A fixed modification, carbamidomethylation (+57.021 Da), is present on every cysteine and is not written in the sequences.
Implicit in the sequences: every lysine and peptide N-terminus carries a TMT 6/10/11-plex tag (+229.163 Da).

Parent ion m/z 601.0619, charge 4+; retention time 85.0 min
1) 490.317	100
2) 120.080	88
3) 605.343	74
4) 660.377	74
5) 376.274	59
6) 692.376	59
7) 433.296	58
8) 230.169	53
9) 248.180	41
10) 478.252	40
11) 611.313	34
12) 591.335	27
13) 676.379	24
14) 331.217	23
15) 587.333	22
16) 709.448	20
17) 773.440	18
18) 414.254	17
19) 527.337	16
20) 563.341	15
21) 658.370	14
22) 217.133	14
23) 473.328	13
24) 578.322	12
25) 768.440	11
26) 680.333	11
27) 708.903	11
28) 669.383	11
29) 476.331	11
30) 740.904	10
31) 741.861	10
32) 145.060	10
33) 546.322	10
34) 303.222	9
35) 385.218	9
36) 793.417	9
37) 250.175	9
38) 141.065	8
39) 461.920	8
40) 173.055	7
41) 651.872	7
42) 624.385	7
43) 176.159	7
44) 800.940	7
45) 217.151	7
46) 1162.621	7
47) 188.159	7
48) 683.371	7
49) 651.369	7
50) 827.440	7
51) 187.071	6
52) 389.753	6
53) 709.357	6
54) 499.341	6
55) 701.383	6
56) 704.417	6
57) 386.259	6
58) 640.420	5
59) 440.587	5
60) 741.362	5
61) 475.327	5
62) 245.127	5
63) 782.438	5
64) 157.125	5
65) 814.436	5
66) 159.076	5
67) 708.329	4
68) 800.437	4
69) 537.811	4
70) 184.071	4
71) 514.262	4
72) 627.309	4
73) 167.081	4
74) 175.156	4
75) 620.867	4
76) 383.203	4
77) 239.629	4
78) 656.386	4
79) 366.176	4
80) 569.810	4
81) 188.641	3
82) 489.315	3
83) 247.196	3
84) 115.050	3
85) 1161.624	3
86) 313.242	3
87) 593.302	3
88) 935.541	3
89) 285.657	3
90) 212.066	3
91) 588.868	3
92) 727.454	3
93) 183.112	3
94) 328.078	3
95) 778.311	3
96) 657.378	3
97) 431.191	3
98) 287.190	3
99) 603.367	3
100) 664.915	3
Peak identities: 490.317 -> y3, 120.080 -> imm(F), 605.343 -> y4, 376.274 -> y1, 692.376 -> b10-H3PO4++, 433.296 -> y2, 230.169 -> cleaved tag, 478.252 -> b2, 611.313 -> internal-PERLD, 591.335 -> b3, 676.379 -> y5, 331.217 -> b1, 587.333 -> y4-H2O, 773.440 -> b5-H3PO4, 414.254 -> b2-CH4SO, 527.337 -> b3-CH4SO, 563.341 -> a3, 658.370 -> y5-H2O, 217.133 -> internal-PF-CO, 578.322 -> b8-H3PO4++, 740.904 -> b11-H3PO4++, 145.060 -> internal-DG-CO, 303.222 -> a1, 385.218 -> internal-RLD, 173.055 -> internal-DG, 217.151 -> y2++, 187.071 -> internal-AD, 704.417 -> b4, 640.420 -> b4-CH4SO, 741.362 -> b10++, 245.127 -> internal-PF, 814.436 -> b12-H3PO4++, 159.076 -> internal-AD-CO, 514.262 -> internal-ERLD, 627.309 -> b8++, 383.203 -> internal-PER, 188.641 -> y1++, 115.050 -> internal-GG, 431.191 -> internal-DPFA
Potential peptides: {"TM(+15.99)IIS(+79.97)PERLDPFADGGK": 0.99}
Molecular formula: C97[13C]8H172N23[15N]2O34PS
Error: +0.8 ppm
Bonds covered: 11 of 16
Protein match: Splicing factor 3B subunit 1 (SF3B1, O75533)
Position in protein: 125-141
Protein's organism: Homo sapiens

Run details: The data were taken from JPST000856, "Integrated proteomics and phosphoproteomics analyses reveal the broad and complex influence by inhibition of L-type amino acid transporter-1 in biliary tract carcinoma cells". The sample comes from Homo sapiens. Four biliary tract cancer cell lines were treated with the LAT1-specific inhibitor JPH203 to examine changes in protein expression and phosphorylation signalling. Treated and control samples of each cell line were labelled with tandem mass tags and analysed as whole proteome and as IMAC-enriched phosphoproteome, each labelled set split into several fractions. Experimental condition: strain: KKU-213; material: biliary tract cancer cells; extract: IMAC phosphopeptide enrichment. Digested with trypsin. Instrument = Q Exactive.